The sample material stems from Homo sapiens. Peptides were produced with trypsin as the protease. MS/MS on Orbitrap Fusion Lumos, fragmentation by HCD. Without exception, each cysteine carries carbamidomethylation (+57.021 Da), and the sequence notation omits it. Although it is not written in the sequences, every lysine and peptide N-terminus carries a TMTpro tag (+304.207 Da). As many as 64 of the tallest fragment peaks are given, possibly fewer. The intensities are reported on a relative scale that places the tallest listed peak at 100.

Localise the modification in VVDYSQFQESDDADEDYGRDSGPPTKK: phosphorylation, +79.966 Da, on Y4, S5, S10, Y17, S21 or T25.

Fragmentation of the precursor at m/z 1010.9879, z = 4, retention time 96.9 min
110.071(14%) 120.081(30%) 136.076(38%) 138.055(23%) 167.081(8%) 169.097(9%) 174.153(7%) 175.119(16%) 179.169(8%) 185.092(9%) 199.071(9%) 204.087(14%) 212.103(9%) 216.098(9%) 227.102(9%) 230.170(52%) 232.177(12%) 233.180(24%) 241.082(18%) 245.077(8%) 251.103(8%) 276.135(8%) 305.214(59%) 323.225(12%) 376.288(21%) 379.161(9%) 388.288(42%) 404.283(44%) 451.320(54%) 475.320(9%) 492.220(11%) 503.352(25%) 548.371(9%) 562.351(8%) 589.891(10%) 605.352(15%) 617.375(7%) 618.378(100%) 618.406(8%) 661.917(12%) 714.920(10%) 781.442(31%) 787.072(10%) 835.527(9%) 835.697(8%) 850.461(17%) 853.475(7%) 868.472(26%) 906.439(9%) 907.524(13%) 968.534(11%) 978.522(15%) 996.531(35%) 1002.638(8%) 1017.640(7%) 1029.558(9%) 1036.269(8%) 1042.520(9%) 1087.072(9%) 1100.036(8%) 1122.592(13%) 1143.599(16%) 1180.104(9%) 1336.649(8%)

The modification is assigned to S10: VVDYSQFQES[+79.9663]DDADEDYGRDSGPPTKK. Fits S10, not S5: b5 at 868.472, b6 at 996.531 and b7 at 1143.599. A fit to b4 at 781.442, b5 at 868.472 and b6 at 996.531 is obtained with S10 and not with Y4. What is seen for y11 3+ at 605.352, y11 2+ at 907.524 and y15 2+ at 1122.592 fits S10 and does not fit Y17.

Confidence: 99%
Peak labels: 451.320 = y1 +K, 589.891 = y5 2+, 618.406 = y6 2+ +G, 661.917 = y7 2+ +S, 907.524 = y11 2+, 605.352 = y11 3+, 1029.558 = y13 2+ +ED, 1087.072 = y14 2+ +D, 1122.592 = y15 2+ +A, 1180.104 = y16 2+ +D, 787.072 = y16 3+, 404.283 = b1 +V, 503.352 = b2 +V, 618.378 = b3 +D, 781.442 = b4 +Y, 868.472 = b5 +S, 996.531 = b6 +Q, 1143.599 = b7 +F, 1336.649 = y19-H3PO4 2+, 850.461 = b5-H2O, 978.522 = b6-H2O, 376.288 = a1, 968.534 = a6, 216.098 = SQ internal, 245.077 = DE internal, 251.103 = YS internal, 276.135 = QF internal, 379.161 = YSQ internal, 492.220 = DYGR internal, 120.081 = immonium F, 136.076 = immonium Y, 305.214 = tag ion